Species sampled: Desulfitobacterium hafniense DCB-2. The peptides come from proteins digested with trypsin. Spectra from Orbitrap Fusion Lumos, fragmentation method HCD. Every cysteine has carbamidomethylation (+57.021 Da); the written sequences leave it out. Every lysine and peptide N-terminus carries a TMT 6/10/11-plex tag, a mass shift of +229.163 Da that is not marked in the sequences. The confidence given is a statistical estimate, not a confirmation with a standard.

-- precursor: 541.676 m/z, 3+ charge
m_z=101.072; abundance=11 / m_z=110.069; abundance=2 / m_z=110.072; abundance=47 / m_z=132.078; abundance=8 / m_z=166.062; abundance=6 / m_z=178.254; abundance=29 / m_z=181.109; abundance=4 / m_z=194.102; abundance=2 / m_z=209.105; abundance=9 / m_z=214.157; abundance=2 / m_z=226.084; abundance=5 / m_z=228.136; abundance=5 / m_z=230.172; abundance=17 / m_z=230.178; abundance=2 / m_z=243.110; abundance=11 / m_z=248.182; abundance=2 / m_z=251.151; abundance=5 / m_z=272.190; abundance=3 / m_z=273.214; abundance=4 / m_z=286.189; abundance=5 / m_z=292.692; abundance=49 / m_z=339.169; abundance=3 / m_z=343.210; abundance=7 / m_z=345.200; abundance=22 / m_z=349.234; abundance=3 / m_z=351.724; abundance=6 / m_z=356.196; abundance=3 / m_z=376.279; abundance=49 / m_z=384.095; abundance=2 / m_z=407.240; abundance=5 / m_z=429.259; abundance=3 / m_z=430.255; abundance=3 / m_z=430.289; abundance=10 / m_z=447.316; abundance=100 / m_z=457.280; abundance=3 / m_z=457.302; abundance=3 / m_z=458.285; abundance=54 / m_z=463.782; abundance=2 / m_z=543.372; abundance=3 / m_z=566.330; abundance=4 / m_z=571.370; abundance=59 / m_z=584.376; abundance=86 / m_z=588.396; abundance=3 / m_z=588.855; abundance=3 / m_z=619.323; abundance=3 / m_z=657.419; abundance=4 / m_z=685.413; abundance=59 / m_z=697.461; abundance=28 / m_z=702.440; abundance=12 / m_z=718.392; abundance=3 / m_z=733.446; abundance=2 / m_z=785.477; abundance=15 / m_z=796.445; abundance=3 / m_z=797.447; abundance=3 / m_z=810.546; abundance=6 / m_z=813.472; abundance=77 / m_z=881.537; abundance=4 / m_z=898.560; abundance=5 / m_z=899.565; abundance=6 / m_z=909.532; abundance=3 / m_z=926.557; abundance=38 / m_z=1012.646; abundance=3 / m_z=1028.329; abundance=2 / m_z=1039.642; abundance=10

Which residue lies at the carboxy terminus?
K (lysine).

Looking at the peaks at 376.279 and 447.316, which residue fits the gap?
The spacing of 71.037 matches alanine (A), whose residue mass is 71.037.

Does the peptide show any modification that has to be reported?
No, none to report.

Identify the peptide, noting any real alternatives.
DIINQLIHAK
Chance of being right: 99%

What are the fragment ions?
101.07 -> immonium Q | 110.07 -> immonium H | 181.11 -> HA-CO internal | 209.11 -> HA internal | 228.14 -> IN internal | 230.17 -> intact tag | 243.11 -> NQ internal | 251.15 -> IH internal | 292.69 -> y3++ | 345.20 -> b1 | 349.23 -> y4++ | 356.20 -> INQ internal | 376.28 -> y1 | 430.29 -> a2 | 447.32 -> y2 | 458.29 -> b2 | 543.37 -> a3 | 571.37 -> b3 | 584.38 -> y3 | 588.86 -> b8++ | 657.42 -> a4 | 685.41 -> b4 | 697.46 -> y4 | 785.48 -> a5 | 796.45 -> b5-NH3 | 810.55 -> y5 | 813.47 -> b5 | 898.56 -> a6 | 909.53 -> b6-NH3 | 926.56 -> b6 | 1039.64 -> b7

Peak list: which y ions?
y1, y2, y3, y4 and y5.

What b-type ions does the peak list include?
b1, b2, b3, b4, b5, b6, b7 and b8.